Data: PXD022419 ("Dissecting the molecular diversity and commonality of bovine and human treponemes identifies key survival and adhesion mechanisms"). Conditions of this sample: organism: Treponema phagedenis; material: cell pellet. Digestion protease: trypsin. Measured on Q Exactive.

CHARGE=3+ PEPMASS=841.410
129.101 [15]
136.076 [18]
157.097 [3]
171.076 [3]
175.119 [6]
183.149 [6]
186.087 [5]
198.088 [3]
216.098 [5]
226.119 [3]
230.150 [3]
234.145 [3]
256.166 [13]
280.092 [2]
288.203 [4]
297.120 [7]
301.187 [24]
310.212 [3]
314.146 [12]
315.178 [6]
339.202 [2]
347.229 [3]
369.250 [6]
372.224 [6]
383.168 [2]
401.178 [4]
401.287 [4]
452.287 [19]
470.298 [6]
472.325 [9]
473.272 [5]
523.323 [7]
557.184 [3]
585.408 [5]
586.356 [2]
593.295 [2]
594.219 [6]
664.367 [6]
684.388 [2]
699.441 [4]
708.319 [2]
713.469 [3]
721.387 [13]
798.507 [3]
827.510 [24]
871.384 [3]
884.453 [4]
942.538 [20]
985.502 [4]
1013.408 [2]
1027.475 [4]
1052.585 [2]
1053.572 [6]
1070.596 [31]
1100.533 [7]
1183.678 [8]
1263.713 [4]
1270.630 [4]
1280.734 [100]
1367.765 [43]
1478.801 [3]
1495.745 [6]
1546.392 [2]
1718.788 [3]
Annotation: 136.076 immonium Y, 129.101 a2, 721.387 y7, 1100.533 y10, 664.367 y6, 1495.745 y14, 884.453 y8, 1027.475 b9, 1270.630 y12, 985.502 y9, 234.145 y2, 157.097 b2, 347.229 y3
Candidates, best first: {"GVYDAETKYPQGIDTYGPGYISK": "90%"}
Elemental formula: C115H168N26O38
Explained intensity: 16%
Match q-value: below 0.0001
Order taken from the database: G1-V2, Y3-Y9, P10-Q11, G12-I13, P18-Y20, S22-K23
Likely interfering peptide: NAQSPIQDNQIALIR, 2+, precursor 840.96. Ions: 175.119 y1, 186.087 b2, 288.203 y2, 314.146 b3, 401.178 b4, 401.287 y3, 472.325 y4, 585.408 y5, 713.469 y6, 827.510 y7, 942.538 y8, 1070.596 y9, 1183.678 y10, 1280.734 y11, 1367.765 y12